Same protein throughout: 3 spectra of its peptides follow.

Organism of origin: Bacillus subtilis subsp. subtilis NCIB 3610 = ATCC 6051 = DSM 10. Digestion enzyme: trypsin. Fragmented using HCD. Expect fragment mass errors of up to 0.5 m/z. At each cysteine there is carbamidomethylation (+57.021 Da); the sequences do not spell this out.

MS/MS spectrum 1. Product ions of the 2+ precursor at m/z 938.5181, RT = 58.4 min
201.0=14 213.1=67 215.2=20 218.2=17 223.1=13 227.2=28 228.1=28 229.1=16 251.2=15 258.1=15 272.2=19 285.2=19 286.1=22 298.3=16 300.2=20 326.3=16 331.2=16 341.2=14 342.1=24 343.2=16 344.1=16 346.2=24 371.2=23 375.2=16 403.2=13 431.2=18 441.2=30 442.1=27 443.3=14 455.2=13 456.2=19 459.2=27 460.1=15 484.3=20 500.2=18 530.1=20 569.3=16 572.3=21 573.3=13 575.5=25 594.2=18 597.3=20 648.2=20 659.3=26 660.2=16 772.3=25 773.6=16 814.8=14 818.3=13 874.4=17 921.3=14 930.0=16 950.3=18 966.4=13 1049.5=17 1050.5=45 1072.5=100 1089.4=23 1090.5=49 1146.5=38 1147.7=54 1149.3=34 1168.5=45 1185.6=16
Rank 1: VIIDMGTGPGYLSIQLAK (confident)
Fragment matches:
  201.0 y2-NH3
  213.1 b2
  218.2 y2
  298.3 a3
  326.3 b3
  331.2 y3
  441.2 b4
  459.2 y4
  572.3 y5 or b5
  659.3 y6
  772.3 y7
  1072.5 y10-NH3
  1089.4 y10
  1146.5 y11

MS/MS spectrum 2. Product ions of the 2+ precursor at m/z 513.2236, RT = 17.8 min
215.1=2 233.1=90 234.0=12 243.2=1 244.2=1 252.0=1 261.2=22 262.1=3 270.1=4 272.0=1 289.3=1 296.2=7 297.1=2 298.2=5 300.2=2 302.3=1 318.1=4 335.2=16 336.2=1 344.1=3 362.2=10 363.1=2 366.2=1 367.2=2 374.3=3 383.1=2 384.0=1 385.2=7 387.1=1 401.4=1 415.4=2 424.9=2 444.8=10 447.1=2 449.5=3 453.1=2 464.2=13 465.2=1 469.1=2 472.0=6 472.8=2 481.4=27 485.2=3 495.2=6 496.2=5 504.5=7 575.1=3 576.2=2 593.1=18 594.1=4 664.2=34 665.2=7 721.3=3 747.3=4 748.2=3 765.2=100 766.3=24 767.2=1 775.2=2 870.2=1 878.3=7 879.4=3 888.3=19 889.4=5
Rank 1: M[+15.9949]ITAEECR (confident)
Fragment matches:
  233.1 a2
  261.2 b2
  318.1 y2-NH3
  335.2 y2
  344.1 b3-H2O
  362.2 b3
  363.1 b3 M+1
  464.2 y3
  465.2 y3 M+1
  575.1 y4-H2O
  593.1 y4
  594.1 y4 M+1
  664.2 y5
  665.2 y5 M+1
  747.3 y6-H2O
  765.2 y6
  766.3 y6 M+1
  878.3 y7
  879.4 y7 M+1

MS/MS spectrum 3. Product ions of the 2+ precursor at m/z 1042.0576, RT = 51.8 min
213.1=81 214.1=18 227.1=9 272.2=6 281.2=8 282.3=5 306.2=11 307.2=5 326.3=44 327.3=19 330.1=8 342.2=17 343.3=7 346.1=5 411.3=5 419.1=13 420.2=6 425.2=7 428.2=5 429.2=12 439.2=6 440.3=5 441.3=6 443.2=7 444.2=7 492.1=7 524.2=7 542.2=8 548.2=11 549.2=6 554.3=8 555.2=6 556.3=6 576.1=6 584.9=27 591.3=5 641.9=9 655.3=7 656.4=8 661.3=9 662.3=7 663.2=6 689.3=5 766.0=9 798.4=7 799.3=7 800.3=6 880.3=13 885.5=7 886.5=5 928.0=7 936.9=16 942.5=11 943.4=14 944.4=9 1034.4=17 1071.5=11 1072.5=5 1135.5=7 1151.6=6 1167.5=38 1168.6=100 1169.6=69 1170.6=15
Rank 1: IVILDTFNPQGSHLEIMR (confident)
Fragment matches:
  213.1 b2
  306.2 y2
  326.3 b3
  411.3 a4
  419.1 y3
  439.2 b4
  548.2 y4
  554.3 b5
  655.3 b6
  661.3 y5
  798.4 y6
  885.5 y7
  942.5 y8
  1167.5 y10

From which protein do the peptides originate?
Uncharacterized protein YxbB (yxbB, P46326).

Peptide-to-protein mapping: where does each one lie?
MITAEECR (1-8), VIIDMGTGPGYLSIQLAK (39-56), IVILDTFNPQGSHLEIMR (137-154).

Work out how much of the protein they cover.
They cover 18% of the protein, 44 of its 244 residues.